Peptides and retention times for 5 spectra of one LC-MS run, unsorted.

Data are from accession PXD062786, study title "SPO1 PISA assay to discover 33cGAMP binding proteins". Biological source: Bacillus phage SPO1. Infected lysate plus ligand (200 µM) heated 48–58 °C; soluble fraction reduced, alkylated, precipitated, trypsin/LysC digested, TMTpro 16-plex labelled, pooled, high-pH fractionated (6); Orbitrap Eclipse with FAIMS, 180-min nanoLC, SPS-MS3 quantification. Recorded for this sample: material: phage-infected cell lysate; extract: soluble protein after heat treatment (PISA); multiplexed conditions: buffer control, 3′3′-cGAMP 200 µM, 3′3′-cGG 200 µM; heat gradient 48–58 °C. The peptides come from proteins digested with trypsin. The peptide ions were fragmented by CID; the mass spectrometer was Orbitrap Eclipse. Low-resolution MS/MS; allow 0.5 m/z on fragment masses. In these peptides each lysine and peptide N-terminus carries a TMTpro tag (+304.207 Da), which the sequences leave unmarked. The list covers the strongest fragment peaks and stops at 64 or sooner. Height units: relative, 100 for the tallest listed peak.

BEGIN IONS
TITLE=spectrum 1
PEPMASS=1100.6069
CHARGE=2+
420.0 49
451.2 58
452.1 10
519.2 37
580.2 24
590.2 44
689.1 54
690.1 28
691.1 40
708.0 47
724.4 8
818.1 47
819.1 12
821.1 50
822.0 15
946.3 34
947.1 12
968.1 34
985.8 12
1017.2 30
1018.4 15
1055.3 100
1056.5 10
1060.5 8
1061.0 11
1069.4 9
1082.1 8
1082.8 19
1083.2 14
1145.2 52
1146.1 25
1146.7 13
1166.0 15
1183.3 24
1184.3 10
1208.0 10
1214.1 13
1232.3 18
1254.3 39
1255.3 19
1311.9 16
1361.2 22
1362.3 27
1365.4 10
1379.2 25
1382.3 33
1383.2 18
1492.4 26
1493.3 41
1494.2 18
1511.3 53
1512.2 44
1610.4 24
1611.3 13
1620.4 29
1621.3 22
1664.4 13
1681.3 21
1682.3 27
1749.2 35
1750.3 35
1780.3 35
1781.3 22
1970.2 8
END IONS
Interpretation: DVAVEQAQSFIQEK
Est. probability: 99%
Annotated peaks:
1055.3	y6
451.2	y1
689.1	b4
1511.3	y10
1145.2	b8
821.1	y4
420.0	b1
708.0	y3
818.1	b5
590.2	b3
1512.2	y10 isotope
1254.3	y8
519.2	b2
968.1	y5
946.3	b6
1382.3	y9
1017.2	b7
1620.4	b12
690.1	b4 isotope
1362.3	b10-NH3
1492.4	b11
1146.1	b8 isotope
580.2	y2
1183.3	y7
1610.4	y11
1621.3	b12 isotope
1255.3	y8 isotope
1232.3	b9
1383.2	y9 isotope
822.0	y4 isotope
1611.3	y11 isotope
819.1	b5 isotope
1184.3	y7 isotope
452.1	y1 isotope
1365.4	y9-NH3
RT (min): 141.5

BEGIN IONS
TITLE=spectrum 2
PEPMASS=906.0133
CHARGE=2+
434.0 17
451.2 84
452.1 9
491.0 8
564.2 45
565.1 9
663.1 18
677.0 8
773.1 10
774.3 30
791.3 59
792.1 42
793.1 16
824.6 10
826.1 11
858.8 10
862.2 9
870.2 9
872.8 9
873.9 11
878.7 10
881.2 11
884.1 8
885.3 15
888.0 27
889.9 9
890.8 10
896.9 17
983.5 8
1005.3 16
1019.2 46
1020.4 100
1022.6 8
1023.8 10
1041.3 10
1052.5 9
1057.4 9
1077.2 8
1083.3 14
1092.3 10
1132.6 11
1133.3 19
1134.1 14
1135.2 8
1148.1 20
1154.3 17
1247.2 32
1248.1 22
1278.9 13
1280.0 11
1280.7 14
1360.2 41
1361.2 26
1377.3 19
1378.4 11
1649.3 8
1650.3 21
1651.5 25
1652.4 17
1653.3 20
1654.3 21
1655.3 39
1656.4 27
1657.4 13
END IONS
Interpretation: EGWDLDQVIK
Est. probability: 99%
Annotated peaks:
1020.4	b6
451.2	y1
791.3	y4
1019.2	y6
564.2	y2
1247.2	b8
774.3	y4-NH3 or b4-H2O
1248.1	b8 isotope
1377.3	y9
663.1	y3
434.0	b1
896.9	p-H2O 2+
1378.4	y9 isotope
565.1	y2 isotope
452.1	y1 isotope
677.0	b3
491.0	b2
RT (min): 155.8

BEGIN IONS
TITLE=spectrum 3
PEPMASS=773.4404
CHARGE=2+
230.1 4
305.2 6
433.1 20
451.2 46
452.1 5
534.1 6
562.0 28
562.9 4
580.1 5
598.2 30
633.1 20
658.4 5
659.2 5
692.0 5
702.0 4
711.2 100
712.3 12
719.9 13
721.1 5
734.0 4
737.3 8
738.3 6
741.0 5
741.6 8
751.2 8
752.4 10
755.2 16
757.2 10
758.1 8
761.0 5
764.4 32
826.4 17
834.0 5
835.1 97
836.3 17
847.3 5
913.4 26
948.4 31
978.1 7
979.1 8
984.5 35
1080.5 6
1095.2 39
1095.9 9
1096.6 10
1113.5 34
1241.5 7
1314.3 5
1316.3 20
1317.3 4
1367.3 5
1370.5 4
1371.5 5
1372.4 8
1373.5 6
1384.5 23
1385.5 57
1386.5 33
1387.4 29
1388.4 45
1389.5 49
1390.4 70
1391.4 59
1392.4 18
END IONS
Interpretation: QEASDLFK
Est. probability: 99%
Annotated peaks:
711.2	y3
835.1	b5
451.2	y1
984.5	y6
1113.5	y7
764.4	p-H2O 2+
948.4	b6
598.2	y2
562.0	b2
913.4	y5
433.1	b1
633.1	b3
826.4	y4
836.3	b5 isotope
712.3	y3 isotope
534.1	a2
452.1	y1 isotope
562.9	b2 isotope
RT (min): 101.0

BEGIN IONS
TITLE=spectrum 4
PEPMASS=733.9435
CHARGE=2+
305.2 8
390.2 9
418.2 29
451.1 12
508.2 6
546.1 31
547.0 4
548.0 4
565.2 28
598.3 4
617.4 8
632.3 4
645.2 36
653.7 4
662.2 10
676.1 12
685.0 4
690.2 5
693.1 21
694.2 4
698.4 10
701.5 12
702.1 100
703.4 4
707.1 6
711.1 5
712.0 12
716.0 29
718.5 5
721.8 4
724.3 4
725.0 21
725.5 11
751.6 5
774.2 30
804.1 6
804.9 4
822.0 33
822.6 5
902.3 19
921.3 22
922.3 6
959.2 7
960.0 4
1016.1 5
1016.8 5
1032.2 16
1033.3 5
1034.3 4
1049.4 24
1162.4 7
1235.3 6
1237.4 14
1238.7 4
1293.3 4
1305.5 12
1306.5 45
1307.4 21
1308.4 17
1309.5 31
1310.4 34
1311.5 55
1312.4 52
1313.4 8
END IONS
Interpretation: LQVEQGGK
Est. probability: 99%
Annotated peaks:
645.2	b3
546.1	b2
774.2	b4
418.2	b1
565.2	y3
1049.4	y7
921.3	y6
693.1	y4
725.0	p-H2O 2+
902.3	b5
451.1	y1
676.1	y4-NH3
725.5	p-NH3 2+
390.2	a1
617.4	a3
508.2	y2
922.3	y6 isotope
694.2	y4 isotope
547.0	b2 isotope
RT (min): 67.0

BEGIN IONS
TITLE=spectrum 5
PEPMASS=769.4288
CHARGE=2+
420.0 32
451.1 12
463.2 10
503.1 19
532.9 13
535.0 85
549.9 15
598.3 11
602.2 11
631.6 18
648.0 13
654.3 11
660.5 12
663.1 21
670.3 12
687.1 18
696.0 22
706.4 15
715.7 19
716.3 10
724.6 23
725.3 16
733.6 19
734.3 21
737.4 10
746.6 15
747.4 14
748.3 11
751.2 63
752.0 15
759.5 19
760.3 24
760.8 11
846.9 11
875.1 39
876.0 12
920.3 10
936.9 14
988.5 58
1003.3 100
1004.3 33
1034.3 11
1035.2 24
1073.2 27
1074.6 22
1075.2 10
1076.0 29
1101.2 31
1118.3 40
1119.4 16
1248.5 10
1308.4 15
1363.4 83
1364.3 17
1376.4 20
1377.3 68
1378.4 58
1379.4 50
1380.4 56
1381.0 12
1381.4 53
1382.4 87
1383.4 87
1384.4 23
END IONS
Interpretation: DDLNIILFDR
Est. probability: 99%
Annotated peaks:
1003.3	y8
535.0	b2
1363.4	b9
988.5	b6
1118.3	y9
875.1	b5
1004.3	y8 isotope
420.0	b1
1101.2	b7
760.3	p-H2O 2+
663.1	y5
1364.3	b9 isotope
1119.4	y9 isotope
549.9	y4
532.9	y4-NH3
648.0	b3
876.0	b5 isotope
1248.5	b8
RT (min): 172.8